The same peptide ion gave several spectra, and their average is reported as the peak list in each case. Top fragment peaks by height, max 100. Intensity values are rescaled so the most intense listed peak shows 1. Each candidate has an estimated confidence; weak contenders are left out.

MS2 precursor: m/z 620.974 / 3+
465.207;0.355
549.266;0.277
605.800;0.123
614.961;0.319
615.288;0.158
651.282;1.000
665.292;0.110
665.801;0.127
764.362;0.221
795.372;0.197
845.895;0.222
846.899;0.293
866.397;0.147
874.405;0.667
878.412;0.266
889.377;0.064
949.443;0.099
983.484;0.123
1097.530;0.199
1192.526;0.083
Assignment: IGTLFHNEANLWAC[Carbamidomethyl]SK, very strong
Chemical formula: C83H125N23O24S | Monoisotopic mass: 1859.8989 Da | Intensity explained: 90% | Cleavages seen: 10 of 15
Annotation:
465.207: y_4
549.266: b_10^2
605.800: b_11^2
614.961: precursor-H2O^3
615.288: precursor-NH3^3
651.282: y_5
665.292: y_11^2
665.801: y_11^2 M+1
764.362: y_6
795.372: y_13^2
845.895: y_14^2
874.405: y_15^2
878.412: y_7
949.443: y_8
983.484: b_9
1097.530: b_10
1192.526: y_10

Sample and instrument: The sample derives from Zea mays. Fragment ions were generated by CID.